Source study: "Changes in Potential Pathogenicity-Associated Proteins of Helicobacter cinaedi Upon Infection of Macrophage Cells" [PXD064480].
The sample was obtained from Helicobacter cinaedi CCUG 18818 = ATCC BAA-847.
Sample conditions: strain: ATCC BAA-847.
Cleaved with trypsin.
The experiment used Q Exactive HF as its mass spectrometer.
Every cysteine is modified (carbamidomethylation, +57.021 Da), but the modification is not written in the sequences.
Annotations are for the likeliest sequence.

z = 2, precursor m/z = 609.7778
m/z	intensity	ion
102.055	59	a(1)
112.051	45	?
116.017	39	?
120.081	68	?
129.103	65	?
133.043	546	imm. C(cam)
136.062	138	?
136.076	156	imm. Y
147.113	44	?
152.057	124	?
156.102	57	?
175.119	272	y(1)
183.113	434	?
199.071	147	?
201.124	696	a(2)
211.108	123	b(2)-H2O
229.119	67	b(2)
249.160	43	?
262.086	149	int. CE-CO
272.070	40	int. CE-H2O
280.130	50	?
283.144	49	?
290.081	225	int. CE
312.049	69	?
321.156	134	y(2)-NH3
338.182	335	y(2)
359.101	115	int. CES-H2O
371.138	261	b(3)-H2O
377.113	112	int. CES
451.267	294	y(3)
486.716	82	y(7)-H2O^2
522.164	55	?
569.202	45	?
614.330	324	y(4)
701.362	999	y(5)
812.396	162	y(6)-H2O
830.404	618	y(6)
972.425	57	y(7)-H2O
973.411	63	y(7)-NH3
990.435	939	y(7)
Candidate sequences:
#1 EVCESYIYR (almost certain)
Error: +1.9 ppm
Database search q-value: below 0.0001
From protein: Uridylate kinase (pyrH, A0AAI8QGE7)
Position in protein: 107-115
Species: Helicobacter cinaedi